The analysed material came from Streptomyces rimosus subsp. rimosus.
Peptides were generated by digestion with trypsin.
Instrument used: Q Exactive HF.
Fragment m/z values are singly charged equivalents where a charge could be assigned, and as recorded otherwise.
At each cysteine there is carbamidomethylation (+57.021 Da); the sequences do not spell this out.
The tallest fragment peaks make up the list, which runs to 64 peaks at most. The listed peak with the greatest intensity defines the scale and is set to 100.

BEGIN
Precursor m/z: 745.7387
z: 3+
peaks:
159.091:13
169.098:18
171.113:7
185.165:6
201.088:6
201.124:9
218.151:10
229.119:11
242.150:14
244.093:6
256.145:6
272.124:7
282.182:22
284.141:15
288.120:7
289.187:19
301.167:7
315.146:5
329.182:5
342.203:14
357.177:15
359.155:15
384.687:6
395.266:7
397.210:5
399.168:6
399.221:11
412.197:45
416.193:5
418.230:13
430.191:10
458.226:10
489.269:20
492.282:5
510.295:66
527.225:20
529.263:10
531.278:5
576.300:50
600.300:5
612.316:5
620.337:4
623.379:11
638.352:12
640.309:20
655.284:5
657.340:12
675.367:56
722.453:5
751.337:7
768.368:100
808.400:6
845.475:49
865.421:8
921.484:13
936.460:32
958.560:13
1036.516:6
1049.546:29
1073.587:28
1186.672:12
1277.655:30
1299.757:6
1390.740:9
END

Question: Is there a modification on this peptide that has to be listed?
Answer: None.

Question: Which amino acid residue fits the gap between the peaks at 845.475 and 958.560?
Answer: With a residue mass of 113.084, leucine or isoleucine (L/I) matches the gap of 113.085.

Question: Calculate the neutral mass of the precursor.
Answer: 2234.194 Da, from (m/z − 1.00728) × 3.

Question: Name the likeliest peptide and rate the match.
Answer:
- LQDPWQPALLDLVAVSAEAAK - 0.99

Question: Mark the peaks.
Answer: 159.091 (Imm-W), 169.098 (PA internal), 171.113 (VA internal), 201.088 (AE internal), 201.124 (y2-NH3), 218.151 (y2), 229.119 (LD internal), 242.150 (b2), 244.093 (QD internal), 256.145 (PW-CO internal), 272.124 (AEA internal), 282.182 (PAL internal), 284.141 (PW internal), 288.120 (SAE internal), 289.187 (y3), 315.146 (WQ internal), 329.182 (a3), 342.203 (LLD internal), 357.177 (b3), 359.155 (SAEA internal), 395.266 (PALL internal), 399.168 (DPW internal), 399.221 (DLVA internal), 412.197 (PWQ internal), 418.230 (y4), 489.269 (y5), 510.295 (PALLD internal), 527.225 (QDPW internal), 576.300 (y6), 612.316 (a5), 623.379 (PALLDL internal), 640.309 (b5), 675.367 (y7), 751.337 (b6-NH3), 768.368 (b6), 845.475 (y9), 865.421 (b7), 936.460 (b8), 958.560 (y10), 1049.546 (b9), 1073.587 (y11), 1186.672 (y12), 1277.655 (b11), 1299.757 (y13), 1390.740 (b12)

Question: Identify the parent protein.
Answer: Phosphoenolpyruvate-protein phosphotransferase (ptsI, A0ABY3ZB37), residues 457 to 477.

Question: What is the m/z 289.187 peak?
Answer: m/z: 289.187 | Ion: y3 | Description: the last 3 residues (AAK), charge 1+

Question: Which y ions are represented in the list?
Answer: y2, y3, y4, y5, y6, y7, y9, y10, y11, y12 and y13.